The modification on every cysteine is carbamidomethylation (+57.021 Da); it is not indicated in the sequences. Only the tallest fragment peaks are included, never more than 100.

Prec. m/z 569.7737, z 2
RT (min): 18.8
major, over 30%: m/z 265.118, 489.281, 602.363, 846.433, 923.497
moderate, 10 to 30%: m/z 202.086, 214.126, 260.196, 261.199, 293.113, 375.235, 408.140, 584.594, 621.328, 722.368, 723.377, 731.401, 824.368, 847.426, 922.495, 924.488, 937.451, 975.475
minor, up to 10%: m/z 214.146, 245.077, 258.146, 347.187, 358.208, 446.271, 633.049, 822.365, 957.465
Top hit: YEDEINK[Lactyl]R
Match confidence: 0.75
Competing matches: another sequence or form - 0.25
Measured neutral mass: 1137.533 Da
Assigned peaks: 245.077 -> internal-ED, 265.118 -> a2, 293.113 -> b2, 358.208 -> y2-NH3, 375.235 -> y2, 408.140 -> b3, 489.281 -> y3, 602.363 -> y4, 731.401 -> y5, 846.433 -> y6, 957.465 -> y7-H2O, 975.475 -> y7

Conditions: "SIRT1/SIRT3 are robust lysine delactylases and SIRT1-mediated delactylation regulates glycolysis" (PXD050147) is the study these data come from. Derived from Homo sapiens. The sample: strain: HepG2; material: cells; health: hepatoblastoma; genotype: SIRT1 knockout; extract: lysine lactylation peptide enrichment (pan anti-Kla). The proteins were cleaved with trypsin. Instrument: Q Exactive HF (fragmentation by HCD).